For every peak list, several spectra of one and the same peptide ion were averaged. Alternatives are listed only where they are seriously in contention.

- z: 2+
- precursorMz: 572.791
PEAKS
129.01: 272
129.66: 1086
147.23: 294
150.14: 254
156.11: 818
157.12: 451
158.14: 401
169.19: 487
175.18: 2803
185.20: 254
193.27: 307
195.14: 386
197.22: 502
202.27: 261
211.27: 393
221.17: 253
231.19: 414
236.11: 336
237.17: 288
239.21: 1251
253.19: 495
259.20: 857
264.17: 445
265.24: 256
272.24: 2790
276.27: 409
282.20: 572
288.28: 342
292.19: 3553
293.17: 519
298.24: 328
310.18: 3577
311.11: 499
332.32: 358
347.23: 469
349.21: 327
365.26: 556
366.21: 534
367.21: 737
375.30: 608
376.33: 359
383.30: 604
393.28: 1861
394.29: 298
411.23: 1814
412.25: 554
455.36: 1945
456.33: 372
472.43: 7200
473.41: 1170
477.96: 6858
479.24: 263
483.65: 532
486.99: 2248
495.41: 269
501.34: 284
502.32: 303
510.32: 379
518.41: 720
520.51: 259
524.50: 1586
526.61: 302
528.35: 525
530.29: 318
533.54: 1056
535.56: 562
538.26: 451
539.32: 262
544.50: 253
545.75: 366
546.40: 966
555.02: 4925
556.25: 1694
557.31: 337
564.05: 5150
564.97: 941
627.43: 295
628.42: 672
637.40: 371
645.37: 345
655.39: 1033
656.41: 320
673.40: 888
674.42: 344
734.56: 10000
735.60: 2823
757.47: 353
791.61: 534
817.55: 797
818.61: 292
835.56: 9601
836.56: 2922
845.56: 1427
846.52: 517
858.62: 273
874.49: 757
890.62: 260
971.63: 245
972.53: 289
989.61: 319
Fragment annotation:
  734.56 y6
  835.56 y7
  472.43 y4
  477.96 y8-18^2
  564.05 parent-18^2
  310.18 b3
  292.19 b3-18
  836.56 y7 iso1
  735.60 y6 iso1
  175.18 y1
  486.99 y8^2
  455.36 y4-17
  393.28 b4-18
  411.23 b4
  473.41 y4 iso1
  655.39 b6-18
  673.40 b6
  259.20 y2-17
  156.11 b2-17
  817.55 y7-18
  375.30 y3
  383.30 a4
  282.20 a3
  412.25 b4 iso1
  276.27 y2
  456.33 y4-17 iso1
  674.42 b6 iso1
  656.41 b6-18 iso1
  394.29 b4-18 iso1
  972.53 y8
Putative peptide: GDHTYVPVTR
Probability correct: 99%
Modified residues: none
Calculated monoisotopic mass: 1143.5673 Da
Order not shown by the fragments: G1-D2, Y5-V6

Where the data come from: The sample under study is from Zea mays. Fragmentation by HCD. Fragments were measured at unit resolution, so match them within 0.5 m/z.